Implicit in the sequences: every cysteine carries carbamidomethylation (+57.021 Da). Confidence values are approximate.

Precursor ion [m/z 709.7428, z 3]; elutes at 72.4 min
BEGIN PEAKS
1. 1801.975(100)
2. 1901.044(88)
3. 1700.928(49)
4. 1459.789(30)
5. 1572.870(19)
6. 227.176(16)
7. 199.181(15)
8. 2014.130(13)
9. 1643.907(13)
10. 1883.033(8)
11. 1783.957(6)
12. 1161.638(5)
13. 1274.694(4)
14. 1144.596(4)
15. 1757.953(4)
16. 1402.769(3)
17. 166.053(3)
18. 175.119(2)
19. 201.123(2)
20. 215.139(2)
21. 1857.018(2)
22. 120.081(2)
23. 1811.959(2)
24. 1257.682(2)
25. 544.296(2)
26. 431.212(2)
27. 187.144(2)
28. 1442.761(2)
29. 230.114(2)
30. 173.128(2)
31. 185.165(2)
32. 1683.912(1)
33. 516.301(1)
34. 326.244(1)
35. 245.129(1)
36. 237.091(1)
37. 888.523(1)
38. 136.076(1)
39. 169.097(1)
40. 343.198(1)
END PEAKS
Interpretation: ILVTGALGQIGSELTTELRR
Assignment confidence: near certain
Elemental formula: C92H163N27O30; Precursor error: +0.3 ppm; Precursor neutral mass: 2126.207 Da; Order not fixed by the main ion series: Q9-E13, L14-E17, L18-R19
Peak labels: 173.13 -> int(VT-28) | 175.12 -> y1 | 187.14 -> int(LT-28) | 199.18 -> a2 | 201.12 -> int(VT) | 215.14 -> int(LT) | 227.18 -> b2 | 230.11 -> int(TGA) | 326.24 -> b3 | 343.20 -> int(TGAL) | 431.21 -> int(SELT) | 544.30 -> y9-17^2+ | 888.52 -> y7 | 1144.60 -> y10-17 | 1257.68 -> y11-17 | 1402.77 -> y12 | 1442.76 -> y13-17 | 1459.79 -> y13 | 1572.87 -> y14 | 1643.91 -> y15 | 1683.91 -> b17 | 1700.93 -> y16 | 1783.96 -> y17-18 | 1801.98 -> y17 | 1883.03 -> y18-18 | 1901.04 -> y18 | 2014.13 -> y19

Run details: Proteolysis was carried out with trypsin. The mass spectrometer used for acquisition was Orbitrap Exploris 480.